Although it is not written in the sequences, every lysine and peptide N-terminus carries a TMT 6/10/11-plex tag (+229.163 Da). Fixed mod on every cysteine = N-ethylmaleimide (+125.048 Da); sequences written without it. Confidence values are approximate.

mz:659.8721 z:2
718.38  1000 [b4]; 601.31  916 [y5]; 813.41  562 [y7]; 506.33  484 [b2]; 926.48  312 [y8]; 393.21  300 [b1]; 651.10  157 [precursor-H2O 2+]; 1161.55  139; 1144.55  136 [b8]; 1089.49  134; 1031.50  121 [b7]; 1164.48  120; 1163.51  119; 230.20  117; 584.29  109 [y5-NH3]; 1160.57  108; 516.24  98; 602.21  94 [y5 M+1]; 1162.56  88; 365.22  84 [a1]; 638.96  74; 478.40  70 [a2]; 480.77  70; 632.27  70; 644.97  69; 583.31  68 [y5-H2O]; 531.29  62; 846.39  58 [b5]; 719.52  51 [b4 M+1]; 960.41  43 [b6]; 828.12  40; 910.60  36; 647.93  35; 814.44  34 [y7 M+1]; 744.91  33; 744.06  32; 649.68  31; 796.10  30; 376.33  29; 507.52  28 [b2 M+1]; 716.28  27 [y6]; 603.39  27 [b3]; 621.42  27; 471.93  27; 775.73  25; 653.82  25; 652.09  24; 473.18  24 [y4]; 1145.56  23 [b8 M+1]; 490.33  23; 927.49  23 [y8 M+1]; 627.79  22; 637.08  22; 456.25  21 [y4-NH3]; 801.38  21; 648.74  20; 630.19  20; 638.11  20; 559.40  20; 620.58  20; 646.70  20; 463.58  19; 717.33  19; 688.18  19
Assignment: YLPDQNALR
Certainty: 0.99
Close rivals: nothing close
Modified residues: only the fixed ones
Calculated mass: 1317.7244 Da
Precursor error: +4.0 ppm
Explained intensity: 71%
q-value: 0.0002
Taxon: Mus musculus
Observed mass: 1317.730 Da
Stretches of unproven order: none

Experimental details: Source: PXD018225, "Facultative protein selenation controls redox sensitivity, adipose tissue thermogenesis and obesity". Origin (species): Mus musculus. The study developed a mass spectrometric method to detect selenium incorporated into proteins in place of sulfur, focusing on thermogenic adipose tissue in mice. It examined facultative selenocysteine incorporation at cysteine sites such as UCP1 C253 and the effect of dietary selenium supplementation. Tissue homogenized with TCEP and iodoacetamide or NEM alkylation, LysC/trypsin digestion, C18 SPE; nanoLC C18 180 min gradient, data-dependent MS/MS on Orbitrap (Fusion/Velos), some experiments with TMT SPS-MS3 quantitation. The proteins had been digested by trypsin. Instrument: LTQ Orbitrap Velos, CID. Fragment tolerance: 0.5 m/z.